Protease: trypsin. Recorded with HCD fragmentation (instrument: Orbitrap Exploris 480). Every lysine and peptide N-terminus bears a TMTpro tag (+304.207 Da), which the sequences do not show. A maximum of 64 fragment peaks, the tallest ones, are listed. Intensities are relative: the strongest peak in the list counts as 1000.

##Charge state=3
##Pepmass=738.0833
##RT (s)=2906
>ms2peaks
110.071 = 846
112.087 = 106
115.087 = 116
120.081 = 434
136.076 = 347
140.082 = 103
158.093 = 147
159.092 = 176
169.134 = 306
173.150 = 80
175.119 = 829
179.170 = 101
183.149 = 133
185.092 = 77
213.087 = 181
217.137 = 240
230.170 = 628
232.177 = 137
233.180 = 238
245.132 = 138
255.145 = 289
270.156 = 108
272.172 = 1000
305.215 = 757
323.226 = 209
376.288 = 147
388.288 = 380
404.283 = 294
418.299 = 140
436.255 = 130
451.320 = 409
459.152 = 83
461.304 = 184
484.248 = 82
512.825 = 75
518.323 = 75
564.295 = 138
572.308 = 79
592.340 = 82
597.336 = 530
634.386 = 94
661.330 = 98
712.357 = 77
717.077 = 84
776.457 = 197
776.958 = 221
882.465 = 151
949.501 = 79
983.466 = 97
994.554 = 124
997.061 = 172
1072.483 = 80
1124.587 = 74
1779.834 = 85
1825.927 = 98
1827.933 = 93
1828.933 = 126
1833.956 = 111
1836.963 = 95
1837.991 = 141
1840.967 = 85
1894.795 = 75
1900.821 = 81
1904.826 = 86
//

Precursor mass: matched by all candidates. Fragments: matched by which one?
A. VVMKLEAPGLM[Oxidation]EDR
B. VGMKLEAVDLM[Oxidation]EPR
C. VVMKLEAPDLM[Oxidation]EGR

Option B. Matched b and y ions stand at 3 for A, 8 for B and 3 for C.

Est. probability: 99%
Ion assignments:
  272.172 y_2
  175.119 y_1
  305.215 cleaved tag
  597.336 y_5-CH4SO
  404.283 b_1
  255.145 y_2-NH3
  776.958 b_9(2+)+i
  776.457 b_9(2+)
  461.304 b_2
  882.465 y_8-CH4SO
  376.288 a_1
  158.093 y_1-NH3
  112.087 immonium R-NH3
  661.330 y_5
  592.340 b_3
  484.248 y_4-CH4SO
  512.825 b_4(2+)